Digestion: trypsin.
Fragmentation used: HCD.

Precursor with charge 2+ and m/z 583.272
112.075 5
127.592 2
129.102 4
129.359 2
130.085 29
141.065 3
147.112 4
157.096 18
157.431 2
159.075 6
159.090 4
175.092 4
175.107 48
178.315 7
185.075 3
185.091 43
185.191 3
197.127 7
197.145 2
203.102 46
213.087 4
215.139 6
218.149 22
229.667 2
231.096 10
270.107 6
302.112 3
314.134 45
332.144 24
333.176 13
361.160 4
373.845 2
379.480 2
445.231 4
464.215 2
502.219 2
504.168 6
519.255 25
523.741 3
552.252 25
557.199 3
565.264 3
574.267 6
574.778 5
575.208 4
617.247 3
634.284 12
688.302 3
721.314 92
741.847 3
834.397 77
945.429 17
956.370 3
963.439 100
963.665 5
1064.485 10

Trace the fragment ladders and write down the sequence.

The precursor at m/z 583.272 with charge 2+ has a neutral mass of 1164.529 Da.

y-ion series, C-terminus onward, starting at 19.018 (water plus a proton):
y1 147.112: +128.094 = K
y2 218.149: +71.037 = A
y3 333.176: +115.027 = D
y4 519.255: +186.079 = W
y5 634.284: +115.029 = D
y6 721.314: +87.030 = S
y7 834.397: +113.083 = L/I
y8 963.439: +129.042 = E
y9 1064.485: +101.046 = T
MH+ exceeds the last y ion by 101.05, corresponding to T

Series: b; read from: N-terminus; start: a proton (1.007):
b2 203.102: +202.095 = a gap that could be A + M, or T + T
b3 332.144: +129.042 = E
b4 445.231: +113.087 = L/I

Peptide matched to the spectrum: TTEISDWDAK, computed mass 1164.530 Da. Telling L from I takes more than these masses.

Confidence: 99%
Fragment assignments: y(1) = 147.112, y(2) = 218.149, y(3) = 333.176, y(4) = 519.255, y(5) = 634.284, y(6) = 721.314, y(6)++ = 361.160, y(7) = 834.397, y(8) = 963.439, y(9) = 1064.485, b(2) = 203.102, b(3) = 332.144, b(4) = 445.231, y(1)-H2O = 129.102, y(1)-NH3 = 130.085, y(8)-H2O = 945.429, y(9)-H2O++ = 523.741, b(2)-H2O = 185.091, b(3)-H2O = 314.134, a(2) = 175.107, p-H2O++ = 574.267, internal TE-H2O = 213.087, internal TE = 231.096, internal DW = 302.112, internal SDWD = 504.168, immonium W = 159.090